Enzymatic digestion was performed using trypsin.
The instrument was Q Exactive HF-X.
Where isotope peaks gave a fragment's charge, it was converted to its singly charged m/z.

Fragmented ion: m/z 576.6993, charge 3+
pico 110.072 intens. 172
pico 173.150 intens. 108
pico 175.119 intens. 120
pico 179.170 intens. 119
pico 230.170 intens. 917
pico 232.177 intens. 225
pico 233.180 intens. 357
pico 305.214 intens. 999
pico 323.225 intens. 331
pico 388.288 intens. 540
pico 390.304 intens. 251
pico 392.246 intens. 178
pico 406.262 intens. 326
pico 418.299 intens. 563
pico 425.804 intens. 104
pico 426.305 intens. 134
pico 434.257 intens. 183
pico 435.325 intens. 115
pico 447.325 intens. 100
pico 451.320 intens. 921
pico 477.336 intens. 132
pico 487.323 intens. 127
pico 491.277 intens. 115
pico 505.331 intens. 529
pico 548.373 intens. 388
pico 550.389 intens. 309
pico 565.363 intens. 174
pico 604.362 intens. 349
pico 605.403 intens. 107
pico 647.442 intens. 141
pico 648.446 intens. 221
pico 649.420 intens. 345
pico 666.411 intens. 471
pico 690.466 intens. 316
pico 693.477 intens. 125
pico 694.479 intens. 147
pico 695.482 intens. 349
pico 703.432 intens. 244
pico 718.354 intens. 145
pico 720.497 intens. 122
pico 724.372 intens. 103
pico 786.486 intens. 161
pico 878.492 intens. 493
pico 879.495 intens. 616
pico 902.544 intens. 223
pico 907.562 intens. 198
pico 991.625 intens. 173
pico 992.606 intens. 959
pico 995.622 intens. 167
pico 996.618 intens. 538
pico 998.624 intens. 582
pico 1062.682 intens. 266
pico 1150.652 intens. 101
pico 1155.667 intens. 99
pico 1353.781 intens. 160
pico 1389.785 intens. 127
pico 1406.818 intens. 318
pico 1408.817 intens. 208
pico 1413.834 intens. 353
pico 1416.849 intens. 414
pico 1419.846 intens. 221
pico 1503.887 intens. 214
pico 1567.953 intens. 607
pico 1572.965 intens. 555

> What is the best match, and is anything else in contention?
* [TMTpro]-LK[TMTpro]PDTNK[TMTpro] (prob. 99%)

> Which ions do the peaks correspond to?
intact tag at 305.214; a1 at 390.304; b1 at 418.299; b2++ at 425.804; y1 at 451.320; y2 at 565.363; y3 at 666.411; y5 at 878.492; b4 at 1062.682